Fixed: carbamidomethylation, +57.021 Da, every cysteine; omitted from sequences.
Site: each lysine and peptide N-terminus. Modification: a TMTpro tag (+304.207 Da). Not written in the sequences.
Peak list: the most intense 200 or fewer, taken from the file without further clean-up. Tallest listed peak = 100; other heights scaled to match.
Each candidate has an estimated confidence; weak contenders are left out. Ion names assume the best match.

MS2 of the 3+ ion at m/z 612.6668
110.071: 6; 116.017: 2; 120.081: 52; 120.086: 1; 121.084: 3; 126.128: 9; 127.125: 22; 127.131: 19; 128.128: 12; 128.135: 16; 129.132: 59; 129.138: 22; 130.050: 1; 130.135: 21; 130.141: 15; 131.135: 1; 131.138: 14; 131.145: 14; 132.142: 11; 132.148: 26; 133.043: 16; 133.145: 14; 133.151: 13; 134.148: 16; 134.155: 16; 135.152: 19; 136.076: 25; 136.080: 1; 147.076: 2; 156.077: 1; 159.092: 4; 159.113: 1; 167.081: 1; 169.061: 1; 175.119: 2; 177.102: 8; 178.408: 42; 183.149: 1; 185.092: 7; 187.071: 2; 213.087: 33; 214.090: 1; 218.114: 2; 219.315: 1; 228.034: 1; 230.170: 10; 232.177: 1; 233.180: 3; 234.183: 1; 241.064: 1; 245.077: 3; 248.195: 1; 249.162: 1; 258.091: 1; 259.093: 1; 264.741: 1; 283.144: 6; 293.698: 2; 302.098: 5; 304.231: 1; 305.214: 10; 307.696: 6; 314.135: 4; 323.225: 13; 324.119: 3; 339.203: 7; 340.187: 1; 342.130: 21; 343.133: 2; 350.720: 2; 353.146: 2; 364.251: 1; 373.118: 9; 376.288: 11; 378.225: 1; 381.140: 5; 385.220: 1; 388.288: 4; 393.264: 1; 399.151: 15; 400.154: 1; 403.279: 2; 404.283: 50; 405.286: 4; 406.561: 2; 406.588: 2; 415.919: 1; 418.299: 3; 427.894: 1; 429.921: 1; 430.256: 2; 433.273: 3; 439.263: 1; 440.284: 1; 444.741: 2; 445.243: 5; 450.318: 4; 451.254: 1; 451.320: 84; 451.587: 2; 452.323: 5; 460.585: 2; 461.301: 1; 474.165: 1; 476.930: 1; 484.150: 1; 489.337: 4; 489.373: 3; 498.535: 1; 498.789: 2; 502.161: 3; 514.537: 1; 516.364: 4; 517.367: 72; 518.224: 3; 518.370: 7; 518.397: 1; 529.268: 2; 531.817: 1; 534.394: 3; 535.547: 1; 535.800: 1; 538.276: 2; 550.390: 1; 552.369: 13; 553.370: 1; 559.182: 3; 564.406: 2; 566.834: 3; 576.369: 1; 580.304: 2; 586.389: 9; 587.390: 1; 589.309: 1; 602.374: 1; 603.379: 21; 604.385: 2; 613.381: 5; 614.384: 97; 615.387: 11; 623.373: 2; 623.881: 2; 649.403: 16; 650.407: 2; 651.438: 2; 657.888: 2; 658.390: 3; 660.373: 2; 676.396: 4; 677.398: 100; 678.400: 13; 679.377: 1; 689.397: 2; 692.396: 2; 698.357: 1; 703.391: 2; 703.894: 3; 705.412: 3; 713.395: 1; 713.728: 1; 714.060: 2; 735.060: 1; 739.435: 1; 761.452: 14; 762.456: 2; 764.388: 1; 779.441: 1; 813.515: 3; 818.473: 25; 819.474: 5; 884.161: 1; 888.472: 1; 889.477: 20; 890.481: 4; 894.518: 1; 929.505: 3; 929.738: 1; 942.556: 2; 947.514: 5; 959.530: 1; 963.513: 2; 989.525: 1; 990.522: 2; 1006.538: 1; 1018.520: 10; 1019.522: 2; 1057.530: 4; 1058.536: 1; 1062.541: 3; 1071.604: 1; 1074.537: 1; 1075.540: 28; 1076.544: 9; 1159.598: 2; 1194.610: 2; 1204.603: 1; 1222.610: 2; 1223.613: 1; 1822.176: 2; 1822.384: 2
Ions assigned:
451.32	y1
614.38	y2
307.70	y2++
761.45	y3
818.47	y4
947.51	y5
1062.54	y6
1159.60	y7
580.30	y7++
404.28	b1
517.37	b2
677.40	b3
889.48	b5
1018.52	b6
1075.54	b7
1222.61	b8
929.51	y5-H2O
1057.53	b7-H2O
1204.60	b8-H2O
376.29	a1
489.37	a2
649.40	a3
990.52	a6
1194.61	a8
169.06	internal EG-H2O
185.09	internal PD-CO
187.07	internal EG
213.09	internal PD
245.08	internal DE
258.09	internal CP
302.10	internal DEG
324.12	internal PDE-H2O
342.13	internal PDE
373.12	internal CPD
399.15	internal PDEG
502.16	internal CPDE
120.08	immonium F
133.04	immonium C(cam)
136.08	immonium Y
305.21	cleaved tag
126.13	reporter
127.13	reporter
127.13	reporter
128.13	reporter
128.14	reporter
129.13	reporter
129.14	reporter
130.14	reporter
130.14	reporter
131.14	reporter
131.14	reporter
131.15	reporter
132.14	reporter
132.15	reporter
133.15	reporter
133.15	reporter
134.15	reporter
134.16	reporter
135.15	reporter
121.08	immonium F iso1
214.09	internal PD iso1
343.13	internal PDE iso1
400.15	internal PDEG iso1
405.29	b1 iso1
452.32	y1 iso1
518.37	b2 iso1
615.39	y2 iso1
650.41	a3 iso1
678.40	b3 iso1
762.46	y3 iso1
819.47	y4 iso1
890.48	b5 iso1
1019.52	b6 iso1
1058.54	b7-H2O iso1
1076.54	b7 iso1
1223.61	b8 iso1
Leading candidate: VICPDEGFYK
Estimated probability: 99%
Close rivals: none close
Modifications: only the fixed ones | Formula: C72[13C]14H132N14[15N]4O23S | Theoretical neutral mass: 1834.9785 Da | Intensity explained: 77% | Bond coverage: 9 of 9 | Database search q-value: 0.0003 | Protein match: NEDD8-conjugating enzyme Ubc12 (UBE2M, P61081) | Residues: 63-72 | Protein's organism: Homo sapiens | Peptide ends: one end was not made by the enzyme | Residues whose order the peaks leave open: none

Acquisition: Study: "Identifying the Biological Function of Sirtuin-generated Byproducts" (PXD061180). Sample origin: Homo sapiens. Recorded for this sample: strain: HCT116; material: cell lysate; extract: soluble fraction after 48-58 °C heat gradient; multiplexed treatments: water control, O-acetyl-ADP-ribose, ADP-ribose, nicotinamide, NAD, AMP (1 mM each). Protease for the digest: trypsin. Acquired on Orbitrap Fusion Lumos with HCD.